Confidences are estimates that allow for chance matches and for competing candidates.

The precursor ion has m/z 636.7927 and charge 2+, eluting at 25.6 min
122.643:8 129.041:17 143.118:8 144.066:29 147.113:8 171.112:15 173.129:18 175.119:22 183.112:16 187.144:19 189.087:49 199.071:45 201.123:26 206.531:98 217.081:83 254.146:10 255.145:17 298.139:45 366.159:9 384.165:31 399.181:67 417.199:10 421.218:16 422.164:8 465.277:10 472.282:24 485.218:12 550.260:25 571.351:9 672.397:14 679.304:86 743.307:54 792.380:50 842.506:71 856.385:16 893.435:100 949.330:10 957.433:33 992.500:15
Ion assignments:
ion	m/z
y1	175.119
y3	485.218
y5	743.307
y6	856.385
y7	957.433
b2	217.081
b4	417.199
y3-CH4SO	421.218
y4-CH4SO	550.260
y5-CH4SO	679.304
y7-CH4SO	893.435
y8-CH4SO	992.500
b2-H2O	199.071
b3-H2O	298.139
b4-H2O	399.181
a2	189.087
What it could be:
- DTVTIEEYM(+15.99)R - near certain, 99%
PTMs: oxidation on M9
Calculated mass: 1271.5704 Da
Precursor error: +0.4 ppm
From protein: Polyprenyl synthetase family protein (PFDSM3638_05520, A0A5C0XR70)
Location: 161-170
Taxon: Pyrococcus furiosus
Precursor neutral mass: 1271.571 Da

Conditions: Species of origin: Pyrococcus furiosus. Enzyme: trypsin. Data acquired on Q Exactive HF.